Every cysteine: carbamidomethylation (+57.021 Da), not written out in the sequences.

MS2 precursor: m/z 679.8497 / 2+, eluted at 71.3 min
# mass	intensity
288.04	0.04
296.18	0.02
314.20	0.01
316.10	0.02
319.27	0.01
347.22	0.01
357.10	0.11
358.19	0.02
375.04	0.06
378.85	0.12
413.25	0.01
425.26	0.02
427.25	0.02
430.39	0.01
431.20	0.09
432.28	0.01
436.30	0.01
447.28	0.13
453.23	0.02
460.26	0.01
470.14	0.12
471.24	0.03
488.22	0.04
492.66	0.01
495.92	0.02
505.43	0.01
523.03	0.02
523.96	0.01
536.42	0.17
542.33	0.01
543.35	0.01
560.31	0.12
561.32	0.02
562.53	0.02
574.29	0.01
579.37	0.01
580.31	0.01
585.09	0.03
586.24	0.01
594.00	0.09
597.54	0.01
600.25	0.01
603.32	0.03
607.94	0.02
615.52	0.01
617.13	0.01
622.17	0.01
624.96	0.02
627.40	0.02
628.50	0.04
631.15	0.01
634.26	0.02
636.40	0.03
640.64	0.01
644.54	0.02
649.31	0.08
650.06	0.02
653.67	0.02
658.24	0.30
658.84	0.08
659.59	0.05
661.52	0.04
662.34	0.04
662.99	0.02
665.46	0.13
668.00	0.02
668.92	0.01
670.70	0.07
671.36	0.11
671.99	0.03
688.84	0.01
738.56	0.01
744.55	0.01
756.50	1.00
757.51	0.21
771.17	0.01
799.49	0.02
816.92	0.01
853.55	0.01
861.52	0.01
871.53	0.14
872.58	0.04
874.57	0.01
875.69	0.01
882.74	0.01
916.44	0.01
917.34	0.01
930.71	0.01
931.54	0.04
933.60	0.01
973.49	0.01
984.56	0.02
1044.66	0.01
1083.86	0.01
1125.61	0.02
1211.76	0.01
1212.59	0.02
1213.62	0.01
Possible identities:
1. (carb)-EDSLDPVIGRSK | 0.85
Mods: carbamylation on the N-terminus; Formula: C56H95N17O22; Calculated monoisotopic mass: 1357.6838 Da; Precursor error: +0.8 ppm; Bond coverage: 10 of 11; Source protein: Negative regulator of genetic competence ClpC/MecB (clpC, P37571); Residues: 176-187; Measured neutral mass: 1357.685 Da; Order taken from the database: G9-R10
Assignments: y4 (447.28), y5 (560.31), y6 (659.59), y7 (756.50), y7^2 (378.85), y8 (871.53), y10^2 (536.42), y11^2 (594.00), b2 (288.04), b3 (375.04), b4 (488.22), b5 (603.32), b10 (1125.61), b11 (1212.59), b3-H2O (357.10), b4-H2O (470.14), b3-H2O iso1 (358.19), y5 iso1 (561.32), y7 iso1 (757.51), y8 iso1 (872.58), b11 iso1 (1213.62)

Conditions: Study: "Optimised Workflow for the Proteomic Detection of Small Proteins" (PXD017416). organism=Bacillus subtilis subsp. subtilis str. 168. The sample: strain: 168 trp+; material: cells; extract: Lys-C digest; method: LTQ Orbitrap Elite, CID. Fragmentation | CID. Fragment masses are of low resolution, good to about 0.5 m/z.